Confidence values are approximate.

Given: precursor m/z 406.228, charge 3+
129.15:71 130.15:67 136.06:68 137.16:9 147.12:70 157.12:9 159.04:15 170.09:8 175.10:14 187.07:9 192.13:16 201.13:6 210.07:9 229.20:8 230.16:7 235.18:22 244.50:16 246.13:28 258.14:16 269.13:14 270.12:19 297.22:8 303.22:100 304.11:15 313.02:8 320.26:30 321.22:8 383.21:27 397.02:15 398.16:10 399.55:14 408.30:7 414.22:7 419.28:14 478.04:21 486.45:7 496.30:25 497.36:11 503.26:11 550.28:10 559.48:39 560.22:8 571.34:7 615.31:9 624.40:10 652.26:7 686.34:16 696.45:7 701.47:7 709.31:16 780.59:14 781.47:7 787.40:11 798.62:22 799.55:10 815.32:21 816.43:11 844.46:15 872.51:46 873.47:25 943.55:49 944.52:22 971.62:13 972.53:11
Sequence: VYRPPTAEGVK 0.99
Monoisotopic mass: 1215.6612 Da; Backbone bonds with an ion: 7 of 10; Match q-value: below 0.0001
Peaks accounted for: 303.22: y3, 129.15: y1-H2O, 147.12: y1, 136.06: imm Y, 559.48: y10^2, 246.13: y2, 235.18: a2, 798.62: y8, 419.28: b3, 971.62: b9, 503.26: y5, 799.55: y8 isotope, 210.07: b3^2, 229.20: y2-NH3, 414.22: y4-H2O, 486.45: b9^2, 696.45: b6-H2O, 701.47: y7

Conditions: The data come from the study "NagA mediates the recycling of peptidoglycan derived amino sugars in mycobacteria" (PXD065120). Organism(s): Mycolicibacterium smegmatis. Cleavage enzyme: trypsin. Instrument of acquisition: Orbitrap Fusion. Fragment masses are of low resolution, good to about 0.5 m/z.